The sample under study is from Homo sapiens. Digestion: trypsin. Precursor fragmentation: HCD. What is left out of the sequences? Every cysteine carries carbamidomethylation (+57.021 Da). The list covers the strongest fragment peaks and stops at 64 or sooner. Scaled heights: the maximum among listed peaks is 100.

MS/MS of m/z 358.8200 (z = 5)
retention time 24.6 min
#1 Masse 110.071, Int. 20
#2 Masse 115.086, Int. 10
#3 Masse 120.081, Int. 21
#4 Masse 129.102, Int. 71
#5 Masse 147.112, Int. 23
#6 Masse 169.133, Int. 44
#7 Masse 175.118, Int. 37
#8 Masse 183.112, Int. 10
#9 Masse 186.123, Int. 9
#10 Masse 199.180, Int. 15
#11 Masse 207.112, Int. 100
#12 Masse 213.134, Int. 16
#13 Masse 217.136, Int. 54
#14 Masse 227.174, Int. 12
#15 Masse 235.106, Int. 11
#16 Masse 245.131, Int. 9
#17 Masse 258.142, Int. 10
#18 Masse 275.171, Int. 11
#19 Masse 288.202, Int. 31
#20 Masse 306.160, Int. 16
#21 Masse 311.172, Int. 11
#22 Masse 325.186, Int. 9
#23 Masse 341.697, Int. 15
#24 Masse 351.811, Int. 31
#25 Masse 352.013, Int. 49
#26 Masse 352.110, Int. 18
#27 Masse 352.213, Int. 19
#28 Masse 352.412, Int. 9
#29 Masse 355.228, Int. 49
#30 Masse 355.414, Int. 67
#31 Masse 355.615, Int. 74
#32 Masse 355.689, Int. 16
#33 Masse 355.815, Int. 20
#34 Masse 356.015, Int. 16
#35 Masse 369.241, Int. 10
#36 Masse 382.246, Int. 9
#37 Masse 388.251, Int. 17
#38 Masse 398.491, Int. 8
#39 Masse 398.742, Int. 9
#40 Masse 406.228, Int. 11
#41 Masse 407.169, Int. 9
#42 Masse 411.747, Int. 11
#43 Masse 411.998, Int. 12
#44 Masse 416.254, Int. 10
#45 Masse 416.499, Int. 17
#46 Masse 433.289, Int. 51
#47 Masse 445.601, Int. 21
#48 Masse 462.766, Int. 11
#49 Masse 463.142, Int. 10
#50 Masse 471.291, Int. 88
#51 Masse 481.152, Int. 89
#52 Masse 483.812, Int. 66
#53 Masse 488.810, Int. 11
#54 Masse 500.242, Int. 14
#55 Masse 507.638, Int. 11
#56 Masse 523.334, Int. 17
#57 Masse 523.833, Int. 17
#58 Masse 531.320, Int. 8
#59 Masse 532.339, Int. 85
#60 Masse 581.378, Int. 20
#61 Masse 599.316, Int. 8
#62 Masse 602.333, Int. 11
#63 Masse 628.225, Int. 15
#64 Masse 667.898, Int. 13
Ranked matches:
#1 KAAGKGDVPTKRPPVLR (confident)
Mods: none | Precursor error: -2.8 ppm | Intensity explained: 40% | Cleavages seen: 9 of 16 | Species: Homo sapiens | Stretches of unproven order: K1-K5, G6-D7, P13-V15
Peak labels: 175.12 is y1 +R | 288.20 is y2 +L | 581.38 is y5 +PPV | 369.24 is y6++ +R | 433.29 is y7++ +K | 483.81 is y8++ +T | 532.34 is y9++ +P | 355.23 is y9+++ | 388.25 is y10+++ +V | 667.90 is y12++ +GD | 445.60 is y12+++ | 523.33 is y9-H2O++ | 183.11 is b2-NH3 | 311.17 is b4-NH3 | 306.16 is b7-NH3++ | 355.41 is parent-NH3^5 | 355.62 is parent-NH3^5 13C | 355.82 is parent-NH3^5 13C2 | 356.02 is parent-NH3^5 13C3 | 523.83 is y9-H2O++ 13C